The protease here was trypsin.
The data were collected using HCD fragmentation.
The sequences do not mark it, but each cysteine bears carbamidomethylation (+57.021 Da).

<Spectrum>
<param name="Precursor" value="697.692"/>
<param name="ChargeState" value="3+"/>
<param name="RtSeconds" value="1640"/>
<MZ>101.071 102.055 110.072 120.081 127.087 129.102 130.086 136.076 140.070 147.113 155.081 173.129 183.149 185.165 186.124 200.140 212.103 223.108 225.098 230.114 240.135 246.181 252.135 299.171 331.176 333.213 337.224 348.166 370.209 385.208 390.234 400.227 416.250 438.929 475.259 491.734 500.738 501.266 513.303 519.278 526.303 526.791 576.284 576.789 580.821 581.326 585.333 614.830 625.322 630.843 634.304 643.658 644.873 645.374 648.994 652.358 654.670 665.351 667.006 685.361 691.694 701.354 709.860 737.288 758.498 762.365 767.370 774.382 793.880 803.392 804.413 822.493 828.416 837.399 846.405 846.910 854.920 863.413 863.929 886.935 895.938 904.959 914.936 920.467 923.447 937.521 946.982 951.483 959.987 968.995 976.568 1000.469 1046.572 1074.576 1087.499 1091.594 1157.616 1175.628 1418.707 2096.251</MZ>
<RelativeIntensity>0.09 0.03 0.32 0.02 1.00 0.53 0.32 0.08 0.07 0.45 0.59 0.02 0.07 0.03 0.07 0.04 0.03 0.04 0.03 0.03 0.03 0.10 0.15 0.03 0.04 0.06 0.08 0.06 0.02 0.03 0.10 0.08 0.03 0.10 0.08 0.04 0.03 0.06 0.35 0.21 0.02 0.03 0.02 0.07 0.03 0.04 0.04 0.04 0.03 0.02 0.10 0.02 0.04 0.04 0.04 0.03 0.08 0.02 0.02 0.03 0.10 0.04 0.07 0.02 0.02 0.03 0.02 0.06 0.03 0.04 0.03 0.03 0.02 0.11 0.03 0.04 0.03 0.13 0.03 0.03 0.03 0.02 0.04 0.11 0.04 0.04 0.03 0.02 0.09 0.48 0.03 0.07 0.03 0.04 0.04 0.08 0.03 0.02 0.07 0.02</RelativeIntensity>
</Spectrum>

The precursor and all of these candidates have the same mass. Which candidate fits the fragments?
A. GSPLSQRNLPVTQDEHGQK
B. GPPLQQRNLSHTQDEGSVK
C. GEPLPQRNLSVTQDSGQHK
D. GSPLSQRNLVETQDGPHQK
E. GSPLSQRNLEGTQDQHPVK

Option: B; peptide: GPPLQQRNLSHTQDEGSVK.

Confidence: almost certain, 99%
Ion assignments: 101.071 imm(Q) | 102.055 imm(E) | 110.072 imm(H) | 127.087 a2 | 129.102 y1-H2O | 130.086 y1-NH3 | 147.113 y1 | 155.081 b2 | 212.103 internal TQ-H2O | 225.098 internal SH | 230.114 internal TQ | 246.181 y2 | 252.135 b3 | 333.213 y3 | 370.209 internal LQQ | 390.234 y4 | 491.734 y9-H2O++ | 500.738 y9++ | 501.266 y5-H2O | 519.278 y5 | 614.830 b11++ | 634.304 y6 | 665.351 b12++ | 691.694 parent-H2O+++ | 762.365 y7 | 854.920 y15-H2O++ | 863.413 y8 | 863.929 y15++ | 914.936 b17-NH3++ | 920.467 y16++ | 923.447 b17++ | 959.987 y17-H2O++ | 968.995 y17++ | 1000.469 y9 | 1074.576 b10-NH3 | 1087.499 y10 | 1091.594 b10